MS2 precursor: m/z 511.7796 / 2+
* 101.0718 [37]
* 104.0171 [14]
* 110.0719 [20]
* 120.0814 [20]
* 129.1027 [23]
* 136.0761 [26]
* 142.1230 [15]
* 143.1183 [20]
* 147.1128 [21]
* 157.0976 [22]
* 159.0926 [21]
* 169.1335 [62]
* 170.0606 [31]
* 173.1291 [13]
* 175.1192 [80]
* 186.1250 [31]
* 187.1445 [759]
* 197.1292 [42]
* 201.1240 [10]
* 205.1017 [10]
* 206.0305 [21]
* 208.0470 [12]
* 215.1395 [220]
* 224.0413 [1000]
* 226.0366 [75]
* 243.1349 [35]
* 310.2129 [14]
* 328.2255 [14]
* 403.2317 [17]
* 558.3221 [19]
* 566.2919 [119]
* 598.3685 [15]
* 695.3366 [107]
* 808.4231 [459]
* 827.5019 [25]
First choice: TILEYLDR
Reliability: 0.98
Modifications: none
Elemental formula: C46H75N11O15
Backbone bonds with an ion: 5 of 7
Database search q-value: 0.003
Taxon: Bacillus subtilis
Measured neutral mass: 1021.545 Da
What each peak is: immonium Y 136.0761, y1 175.1192, a2 187.1445, b2-H2O 197.1292, b2 215.1395, internal LE 243.1349, b3-H2O 310.2129, b3 328.2255, y3 403.2317, y4 566.2919, y5 695.3366, y6 808.4231

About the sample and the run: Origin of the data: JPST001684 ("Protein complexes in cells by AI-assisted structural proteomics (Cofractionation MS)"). In terms of species, the sample is from Bacillus subtilis subsp. subtilis str. 168. Sample conditions: strain: 168. Protease: trypsin. Data acquired on Q Exactive.